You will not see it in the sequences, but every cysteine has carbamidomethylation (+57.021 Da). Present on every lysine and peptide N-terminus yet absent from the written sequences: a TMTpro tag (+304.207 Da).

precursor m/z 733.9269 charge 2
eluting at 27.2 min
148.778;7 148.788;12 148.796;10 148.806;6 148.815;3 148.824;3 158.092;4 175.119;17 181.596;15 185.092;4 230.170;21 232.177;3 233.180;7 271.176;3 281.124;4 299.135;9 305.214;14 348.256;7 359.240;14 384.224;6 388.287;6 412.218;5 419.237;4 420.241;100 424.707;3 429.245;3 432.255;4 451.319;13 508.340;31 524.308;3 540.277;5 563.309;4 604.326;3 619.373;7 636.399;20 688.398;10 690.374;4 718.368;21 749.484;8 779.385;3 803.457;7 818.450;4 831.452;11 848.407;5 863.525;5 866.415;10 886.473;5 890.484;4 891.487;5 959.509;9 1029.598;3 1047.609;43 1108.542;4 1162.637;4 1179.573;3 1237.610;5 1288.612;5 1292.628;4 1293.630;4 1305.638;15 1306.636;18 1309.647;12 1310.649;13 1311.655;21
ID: DPSNLQGK, probability 0.99
PTMs: only the fixed ones; Chemical formula: C51[13C]14H109N13[15N]4O20; Error: +0.4 ppm; Share of listed intensity explained: 51%; Bonds covered: 6 of 7; From protein: Spectrin alpha chain, non-erythrocytic 1 (Sptan1, P16546); Location: 603-610; Species: Mus musculus; Order taken from the database: P2-S3
Assigned peaks: 185.092 (internal PS), 281.124 (internal PSN-H2O), 299.135 (internal PSN), 305.214 (tag ion), 412.218 (internal PSNL), 420.241 (b1), 451.319 (y1), 508.340 (y2), 524.308 (y7^2+), 540.277 (internal PSNLQ), 604.326 (b3), 619.373 (y3-NH3), 636.399 (y3), 690.374 (a4), 718.368 (b4), 749.484 (y4), 803.457 (a5), 831.452 (b5), 863.525 (y5), 959.509 (b6), 1029.598 (y7-H2O), 1047.609 (y7)

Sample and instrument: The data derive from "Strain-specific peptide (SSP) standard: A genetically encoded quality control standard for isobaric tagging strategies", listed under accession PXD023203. Organism: Mus musculus. Recorded for this sample: material: liver; mixed channels: liver from 8 mouse strains (129S1/SvImJ, A/J, C57BL/6J, CAST/EiJ, NOD/ShiLtJ, NZO/HlLtJ, PWK/PhJ, WSB/EiJ). The proteins were cleaved with trypsin. The peptide ions were fragmented by HCD; the mass spectrometer was Orbitrap Eclipse.